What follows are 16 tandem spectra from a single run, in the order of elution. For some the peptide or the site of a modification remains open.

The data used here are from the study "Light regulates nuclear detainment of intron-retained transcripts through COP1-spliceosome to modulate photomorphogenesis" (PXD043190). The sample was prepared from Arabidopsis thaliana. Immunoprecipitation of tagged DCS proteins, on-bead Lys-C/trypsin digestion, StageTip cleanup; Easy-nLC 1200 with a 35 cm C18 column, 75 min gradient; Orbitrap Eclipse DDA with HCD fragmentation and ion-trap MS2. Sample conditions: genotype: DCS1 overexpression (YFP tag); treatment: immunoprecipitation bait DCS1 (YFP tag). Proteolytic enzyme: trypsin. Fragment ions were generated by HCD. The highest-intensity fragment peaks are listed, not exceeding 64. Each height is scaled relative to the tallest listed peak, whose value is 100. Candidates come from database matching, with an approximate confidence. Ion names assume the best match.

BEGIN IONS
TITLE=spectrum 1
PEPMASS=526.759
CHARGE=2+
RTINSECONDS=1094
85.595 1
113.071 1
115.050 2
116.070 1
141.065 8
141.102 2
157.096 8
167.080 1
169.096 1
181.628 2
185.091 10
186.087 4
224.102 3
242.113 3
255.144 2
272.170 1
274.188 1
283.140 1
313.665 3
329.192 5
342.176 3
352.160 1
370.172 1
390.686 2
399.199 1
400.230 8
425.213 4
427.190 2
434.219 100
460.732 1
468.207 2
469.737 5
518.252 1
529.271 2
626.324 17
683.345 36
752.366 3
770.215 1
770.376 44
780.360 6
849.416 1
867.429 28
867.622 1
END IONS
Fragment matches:
272.170,y_2 +PR
329.192,y_3 +G
400.230,y_4 +A
529.271,y_5 +E
626.324,y_6 +P
313.665,y_6++
683.345,y_7 +G
342.176,y_7++
770.376,y_8 +S
867.429,y_9 +P
434.219,y_9++
469.737,y_10++ +A
115.050,b_2 +GG
186.087,b_3 +A
283.140,b_4 +P
370.172,b_5 +S
427.190,b_6 +G
255.144,y_2-NH3
752.366,y_8-H2O
849.416,y_9-H2O
425.213,y_9-H2O++
460.732,y_10-H2O++
352.160,b_5-H2O
399.199,a_6
141.102,AP-CO internal
157.096,PS-CO internal
167.080,PS-H2O internal
169.096,AP internal
185.091,PS internal
224.102,PSG-H2O internal
242.113,PSG internal
468.207,PSGPE internal
Peptide: GGAPSGPEAGPR, near certain

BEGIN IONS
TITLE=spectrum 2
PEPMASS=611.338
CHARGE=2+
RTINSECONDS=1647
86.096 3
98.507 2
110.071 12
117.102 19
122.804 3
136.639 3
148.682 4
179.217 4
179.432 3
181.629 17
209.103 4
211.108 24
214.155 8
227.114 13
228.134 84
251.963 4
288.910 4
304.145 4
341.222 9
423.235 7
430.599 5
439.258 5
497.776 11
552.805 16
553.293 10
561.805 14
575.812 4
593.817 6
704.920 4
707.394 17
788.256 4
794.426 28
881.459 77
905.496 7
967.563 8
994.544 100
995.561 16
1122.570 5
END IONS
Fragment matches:
227.114,y_2 +HA
423.235,y_4 +PV
707.394,y_7 +GAR
794.426,y_8 +S
881.459,y_9 +S
994.544,y_10 +L
497.776,y_10++
561.805,y_11++ +Q
228.134,b_2 +VQ
341.222,b_3 +L
995.561,b_10
209.103,y_2-H2O
553.293,y_11-NH3++
211.108,b_2-NH3
967.563,a_10
86.096,L/I immonium
110.071,H immonium
Peptide: VQLSSGARPVHA, near certain

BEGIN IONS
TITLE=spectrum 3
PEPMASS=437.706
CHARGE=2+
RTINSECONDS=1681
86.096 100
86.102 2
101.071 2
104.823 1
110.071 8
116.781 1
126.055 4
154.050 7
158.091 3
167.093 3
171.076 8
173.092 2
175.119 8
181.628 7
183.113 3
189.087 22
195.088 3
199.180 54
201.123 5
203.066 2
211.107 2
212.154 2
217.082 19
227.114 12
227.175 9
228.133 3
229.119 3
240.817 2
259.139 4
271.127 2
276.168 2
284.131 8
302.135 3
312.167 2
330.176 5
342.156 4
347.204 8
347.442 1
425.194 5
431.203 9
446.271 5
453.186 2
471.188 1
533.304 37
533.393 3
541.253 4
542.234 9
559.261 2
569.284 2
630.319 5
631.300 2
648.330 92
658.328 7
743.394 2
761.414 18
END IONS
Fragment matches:
227.114,y_2 +HA
284.131,y_3 +G
431.203,y_4 +F
559.261,y_5 +Q
658.328,y_6 +V
217.082,b_2 +SE
542.234,y_5-NH3
189.087,a_2
101.071,Q immonium
110.071,H immonium
Peptide: SEVQFGHA, near certain

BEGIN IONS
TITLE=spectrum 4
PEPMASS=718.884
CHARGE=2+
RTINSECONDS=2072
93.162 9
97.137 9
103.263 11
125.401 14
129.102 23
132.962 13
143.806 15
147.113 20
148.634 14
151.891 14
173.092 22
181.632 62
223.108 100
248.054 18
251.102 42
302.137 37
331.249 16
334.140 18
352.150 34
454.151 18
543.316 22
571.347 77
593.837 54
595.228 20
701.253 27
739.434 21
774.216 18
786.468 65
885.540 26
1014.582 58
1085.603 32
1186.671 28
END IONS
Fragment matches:
147.113,y_1 +K
571.347,y_5
786.468,y_7 +SK
885.540,y_8 +V
1014.582,y_9 +E
543.316,y_10++ +A
1186.671,y_11 +T
593.837,y_11++
251.102,b_2 +SY
352.150,b_3 +T
129.102,y_1-H2O
334.140,b_3-H2O
223.108,a_2
173.092,TA internal
Peptide: SYTAEVSKPVVEK, near certain

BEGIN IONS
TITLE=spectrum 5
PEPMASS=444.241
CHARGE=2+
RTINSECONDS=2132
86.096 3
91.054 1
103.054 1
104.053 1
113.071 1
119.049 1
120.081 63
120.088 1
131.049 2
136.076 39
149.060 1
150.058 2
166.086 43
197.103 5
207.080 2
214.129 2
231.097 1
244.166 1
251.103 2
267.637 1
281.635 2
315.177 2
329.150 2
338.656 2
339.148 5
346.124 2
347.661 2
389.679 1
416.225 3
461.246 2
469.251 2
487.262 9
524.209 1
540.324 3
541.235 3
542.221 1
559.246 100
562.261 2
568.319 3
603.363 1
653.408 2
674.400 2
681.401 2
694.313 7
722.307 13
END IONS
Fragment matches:
150.058,y_1 +M
207.080,y_2 +G
469.251,b_4
568.319,b_5 +V
681.401,b_6 +I
540.324,a_5
653.408,a_6
86.096,L/I immonium
104.053,M immonium
Peptide: RPSQVIGM, toss-up

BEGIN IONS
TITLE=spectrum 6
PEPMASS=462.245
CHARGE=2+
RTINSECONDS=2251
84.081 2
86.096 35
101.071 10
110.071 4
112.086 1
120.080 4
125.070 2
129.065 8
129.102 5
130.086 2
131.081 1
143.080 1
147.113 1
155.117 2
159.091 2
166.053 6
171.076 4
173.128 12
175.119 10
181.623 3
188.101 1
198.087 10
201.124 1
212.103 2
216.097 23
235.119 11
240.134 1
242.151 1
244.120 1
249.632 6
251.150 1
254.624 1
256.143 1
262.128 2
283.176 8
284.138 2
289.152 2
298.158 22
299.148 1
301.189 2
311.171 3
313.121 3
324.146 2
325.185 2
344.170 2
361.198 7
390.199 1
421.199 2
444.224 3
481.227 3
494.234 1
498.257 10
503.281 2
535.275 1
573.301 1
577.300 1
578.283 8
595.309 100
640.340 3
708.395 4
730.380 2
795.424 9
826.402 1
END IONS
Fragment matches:
175.119,y_1 +R
361.198,y_2 +W
498.257,y_3 +H
595.309,y_4 +P
298.158,y_4++
708.395,y_5 +I
795.424,y_6 +S
129.065,b_2 +GA
216.097,b_3 +S
344.170,y_2-NH3
481.227,y_3-NH3
577.300,y_4-H2O
578.283,y_4-NH3
198.087,b_3-H2O
311.171,b_4-H2O
101.071,a_2
188.101,a_3
173.128,SI-CO internal
201.124,SI internal
235.119,PH internal
324.146,HW internal
421.199,PHW internal
86.096,L/I immonium
110.071,H immonium
112.086,R-NH3 immonium
159.091,W immonium
Peptide: GASIPHWR, near certain

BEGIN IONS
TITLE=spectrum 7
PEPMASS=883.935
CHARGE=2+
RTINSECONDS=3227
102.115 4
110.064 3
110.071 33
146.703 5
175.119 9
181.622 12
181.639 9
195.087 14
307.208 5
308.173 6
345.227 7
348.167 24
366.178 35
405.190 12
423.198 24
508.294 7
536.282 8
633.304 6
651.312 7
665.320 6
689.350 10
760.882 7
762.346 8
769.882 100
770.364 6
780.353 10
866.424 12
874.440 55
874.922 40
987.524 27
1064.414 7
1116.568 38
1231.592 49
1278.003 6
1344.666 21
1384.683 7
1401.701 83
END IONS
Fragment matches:
175.119,y_1 +R
345.227,y_3 +AV
689.350,y_6 +NTE
874.440,y_8 +GQ
987.524,y_9 +I
1116.568,y_10 +E
1231.592,y_11 +D
1344.666,y_12 +L
1401.701,y_13 +G
769.882,y_14++ +H
366.178,b_3 +EVH
423.198,b_4 +G
536.282,b_5 +L
651.312,b_6 +D
780.353,b_7 +E
1384.683,y_13-NH3
760.882,y_14-H2O++
348.167,b_3-H2O
405.190,b_4-H2O
633.304,b_6-H2O
762.346,b_7-H2O
874.922,precursor-H2O++
195.087,HG internal
308.173,HGL internal
110.071,H immonium
Peptide: EVHGLDEIGQNTEAVR, near certain

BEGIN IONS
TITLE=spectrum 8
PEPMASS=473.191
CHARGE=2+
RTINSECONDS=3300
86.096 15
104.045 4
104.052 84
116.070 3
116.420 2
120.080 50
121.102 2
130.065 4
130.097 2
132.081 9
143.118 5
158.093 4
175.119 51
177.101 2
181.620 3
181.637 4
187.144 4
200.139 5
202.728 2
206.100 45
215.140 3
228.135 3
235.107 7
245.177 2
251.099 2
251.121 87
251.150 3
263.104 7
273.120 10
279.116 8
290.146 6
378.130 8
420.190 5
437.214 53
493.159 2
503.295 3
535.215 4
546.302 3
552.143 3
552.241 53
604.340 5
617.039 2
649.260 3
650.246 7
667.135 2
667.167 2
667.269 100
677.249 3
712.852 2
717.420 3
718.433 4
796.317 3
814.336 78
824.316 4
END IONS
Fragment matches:
175.119,y_1 +R
290.146,y_2 +D
437.214,y_3 +F
552.241,y_4 +D
667.269,y_5 +D
814.336,y_6 +F
279.116,b_2 +MF
158.093,y_1-NH3
273.120,y_2-NH3
420.190,y_3-NH3
535.215,y_4-NH3
649.260,y_5-H2O
650.246,y_5-NH3
251.121,a_2
235.107,FD-CO internal
263.104,FD internal
378.130,FDD internal
493.159,DDFD internal
104.052,M immonium
120.080,F immonium
Peptide: MFDDFDR, near certain

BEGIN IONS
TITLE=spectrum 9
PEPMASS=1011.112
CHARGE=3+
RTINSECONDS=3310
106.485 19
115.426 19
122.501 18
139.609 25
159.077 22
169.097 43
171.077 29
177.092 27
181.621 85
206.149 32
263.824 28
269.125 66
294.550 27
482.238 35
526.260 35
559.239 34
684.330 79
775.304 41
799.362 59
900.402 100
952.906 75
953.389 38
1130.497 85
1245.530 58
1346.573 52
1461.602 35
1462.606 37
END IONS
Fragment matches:
482.238,y_4
684.330,y_6 +TT
799.362,y_7 +D
900.402,y_8 +T
1130.497,y_10 +TE
1245.530,y_11 +D
1346.573,y_12 +T
1461.602,y_13 +D
952.906,y_18++
159.077,b_2 +SA
526.260,b_6-H2O
169.097,PA internal
269.125,PNG internal
559.239,PASTSD internal
1462.606,y_13 isotope
Peptide: SANATVESPNGVPASTSDTDTETDTTSYGR, very likely

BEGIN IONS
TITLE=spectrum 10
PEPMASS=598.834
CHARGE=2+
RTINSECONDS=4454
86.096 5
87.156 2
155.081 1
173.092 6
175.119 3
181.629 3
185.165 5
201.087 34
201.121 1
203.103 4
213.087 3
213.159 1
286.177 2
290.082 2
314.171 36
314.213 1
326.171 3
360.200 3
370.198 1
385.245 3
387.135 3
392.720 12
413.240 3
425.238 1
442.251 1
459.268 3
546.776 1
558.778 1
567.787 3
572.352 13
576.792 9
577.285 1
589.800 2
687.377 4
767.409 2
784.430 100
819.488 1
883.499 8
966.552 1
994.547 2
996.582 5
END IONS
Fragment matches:
175.119,y_1 +R
360.200,y_3 +GQ
459.268,y_4 +V
572.352,y_5 +I
687.377,y_6 +D
784.430,y_7 +P
392.720,y_7++
883.499,y_8 +V
442.251,y_8++
996.582,y_9 +L
201.087,b_2 +AE
314.171,b_3 +L
413.240,b_4 +V
767.409,y_7-NH3
173.092,a_2
286.177,a_3
385.245,a_4
185.165,LV-CO internal
213.087,PD internal
213.159,LV internal
326.171,PDI internal
425.238,LVPD internal
86.096,L/I immonium
Peptide: AELVPDIVGQR, near certain

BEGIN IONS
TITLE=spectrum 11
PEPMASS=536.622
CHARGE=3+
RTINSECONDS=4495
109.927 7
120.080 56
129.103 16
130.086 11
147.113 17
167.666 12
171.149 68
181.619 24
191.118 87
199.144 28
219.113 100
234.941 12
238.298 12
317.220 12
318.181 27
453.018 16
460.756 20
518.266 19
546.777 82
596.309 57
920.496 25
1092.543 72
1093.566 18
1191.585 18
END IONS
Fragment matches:
147.113,y_1 +K
920.496,y_10
460.756,y_10++
518.266,y_11++ +D
1092.543,y_12 +G
546.777,y_12++
596.309,y_13++ +V
219.113,b_2 +AF
318.181,b_3 +V
129.103,y_1-H2O
130.086,y_1-NH3
191.118,a_2
171.149,VV-CO internal
199.144,VV internal
120.080,F immonium
Peptide: AFVVVGDGN[Ammonia-loss]GHVGLGVK, long shot

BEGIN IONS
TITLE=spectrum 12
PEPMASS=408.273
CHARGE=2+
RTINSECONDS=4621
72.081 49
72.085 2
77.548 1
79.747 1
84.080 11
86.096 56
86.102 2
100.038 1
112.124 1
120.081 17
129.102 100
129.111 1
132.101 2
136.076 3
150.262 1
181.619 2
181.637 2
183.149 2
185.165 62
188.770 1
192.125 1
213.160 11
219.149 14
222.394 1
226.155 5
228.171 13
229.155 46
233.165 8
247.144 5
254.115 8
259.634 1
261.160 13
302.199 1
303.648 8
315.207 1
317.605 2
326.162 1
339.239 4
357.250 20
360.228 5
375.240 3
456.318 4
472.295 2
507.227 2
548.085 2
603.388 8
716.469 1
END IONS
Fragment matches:
132.101,y_1 +L
229.155,y_2 +P
357.250,y_3 +K
456.318,y_4 +V
603.388,y_5 +F
302.199,y_5++
716.469,y_6 +L
213.160,b_2 +VL
360.228,b_3 +F
339.239,y_3-H2O
185.165,a_2
219.149,FV-CO internal
226.155,KP internal
228.171,VK internal
233.165,LF-CO internal
247.144,FV internal
261.160,LF internal
375.240,FVK internal
472.295,FVKP internal
72.081,V immonium
84.080,K-NH3 immonium
86.096,L/I immonium
120.081,F immonium
Peptide: VLFVKPL, near certain

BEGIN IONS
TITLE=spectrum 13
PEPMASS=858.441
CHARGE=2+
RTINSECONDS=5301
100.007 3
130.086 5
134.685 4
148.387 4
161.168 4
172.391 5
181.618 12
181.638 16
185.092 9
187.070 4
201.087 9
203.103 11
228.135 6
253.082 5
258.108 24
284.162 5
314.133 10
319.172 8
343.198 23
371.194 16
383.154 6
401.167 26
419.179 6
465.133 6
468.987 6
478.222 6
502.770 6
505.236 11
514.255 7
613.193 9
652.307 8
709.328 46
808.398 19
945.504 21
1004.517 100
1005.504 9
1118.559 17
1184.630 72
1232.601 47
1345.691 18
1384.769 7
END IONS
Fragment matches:
319.172,y_3 +SGR
505.236,y_5 +GE
652.307,y_6 +F
709.328,y_7 +G
808.398,y_8 +V
1004.517,y_10 +PV
502.770,y_10++
1118.559,y_11 +N
1232.601,y_12 +N
1345.691,y_13 +I
201.087,b_2 +AE
258.108,b_3 +G
371.194,b_4 +L
343.198,a_4
187.070,EG internal
228.135,IN internal
Peptide: AEGLINNPVVGFGESGR, near certain

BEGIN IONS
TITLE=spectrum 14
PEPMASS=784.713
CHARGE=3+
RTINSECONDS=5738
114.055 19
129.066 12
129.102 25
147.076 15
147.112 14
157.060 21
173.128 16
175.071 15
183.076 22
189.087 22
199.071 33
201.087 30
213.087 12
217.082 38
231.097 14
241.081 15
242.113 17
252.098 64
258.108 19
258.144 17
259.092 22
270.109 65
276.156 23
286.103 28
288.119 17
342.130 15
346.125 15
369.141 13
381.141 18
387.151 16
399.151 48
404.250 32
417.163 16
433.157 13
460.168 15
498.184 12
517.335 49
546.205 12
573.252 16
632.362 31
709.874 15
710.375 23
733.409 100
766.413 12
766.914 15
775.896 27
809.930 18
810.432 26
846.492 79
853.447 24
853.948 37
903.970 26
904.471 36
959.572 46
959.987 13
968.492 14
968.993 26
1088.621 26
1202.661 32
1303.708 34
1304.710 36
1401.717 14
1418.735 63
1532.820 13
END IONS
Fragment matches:
147.112,y_1 +K
276.156,y_2 +E
404.250,y_3 +K
517.335,y_4 +L
632.362,y_5 +D
733.409,y_6 +T
846.492,y_7 +I
959.572,y_8 +L
1088.621,y_9 +E
1202.661,y_10 +N
1303.708,y_11 +T
1418.735,y_12 +D
709.874,y_12++
766.413,y_13++ +I
809.930,y_14++ +S
853.447,y_15++ +S
903.970,y_16++ +T
968.492,y_17++ +E
114.055,b_1 +[Acetyl]-A
201.087,b_2 +S
288.119,b_3 +S
417.163,b_4 +E
546.205,b_5 +E
129.102,y_1-H2O
258.144,y_2-H2O
1401.717,y_12-NH3
959.987,y_17-NH3++
183.076,b_2-H2O
270.109,b_3-H2O
399.151,b_4-H2O
147.076,SS-CO internal
157.060,SS-H2O internal
175.071,SS internal
189.087,TS internal
199.071,SE-H2O internal
213.087,ET-H2O internal
217.082,SE internal
231.097,ET internal
241.081,EE-H2O internal
259.092,EE internal
346.125,SEE internal
433.157,SSEE internal
460.168,DTNE internal
710.375,y_12++ isotope
766.914,y_13++ isotope
810.432,y_14++ isotope
853.948,y_15++ isotope
904.471,y_16++ isotope
968.993,y_17++ isotope
1304.710,y_11 isotope
Peptide: [Acetyl]-ASSEETSSIDTNELITDLKEK, very likely

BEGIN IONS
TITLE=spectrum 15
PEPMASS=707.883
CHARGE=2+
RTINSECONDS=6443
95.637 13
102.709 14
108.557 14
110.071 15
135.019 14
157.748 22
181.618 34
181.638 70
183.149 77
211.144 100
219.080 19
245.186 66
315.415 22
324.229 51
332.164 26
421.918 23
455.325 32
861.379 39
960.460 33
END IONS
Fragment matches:
245.186,y_2 +IL
455.325,y_4 +PI
219.080,b_2 +M[Oxidation]A
332.164,b_3 +L
861.379,b_9
324.229,PII internal
Peptide: M[Oxidation]ALNAASEGVPIIL, very likely

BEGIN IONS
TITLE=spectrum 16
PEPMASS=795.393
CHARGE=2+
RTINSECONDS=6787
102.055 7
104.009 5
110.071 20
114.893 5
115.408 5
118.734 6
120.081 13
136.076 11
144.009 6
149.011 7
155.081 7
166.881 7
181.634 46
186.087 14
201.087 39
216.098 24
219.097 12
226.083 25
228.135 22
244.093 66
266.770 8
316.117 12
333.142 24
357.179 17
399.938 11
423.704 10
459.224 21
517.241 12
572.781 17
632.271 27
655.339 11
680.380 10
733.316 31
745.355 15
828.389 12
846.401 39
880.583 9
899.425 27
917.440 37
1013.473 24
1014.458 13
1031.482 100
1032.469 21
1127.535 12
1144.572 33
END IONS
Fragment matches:
219.097,y_2 +EA
333.142,y_3 +N
733.316,b_8
846.401,b_9 +L
917.440,b_10 +A
1031.482,b_11 +N
1144.572,b_12 +L
201.087,y_2-H2O
316.117,y_3-NH3
655.339,y_6-H2O
828.389,b_9-H2O
899.425,b_10-H2O
1013.473,b_11-H2O
1014.458,b_11-NH3
1127.535,b_12-NH3
228.135,a_3
155.081,PG internal
186.087,AN internal
216.098,SGA internal
226.083,NE-H2O internal
244.093,NE internal
357.179,LNE internal
517.241,PGFSGA internal
102.055,E immonium
120.081,F immonium
Peptide: TPGFSGADLANLLNEA, very likely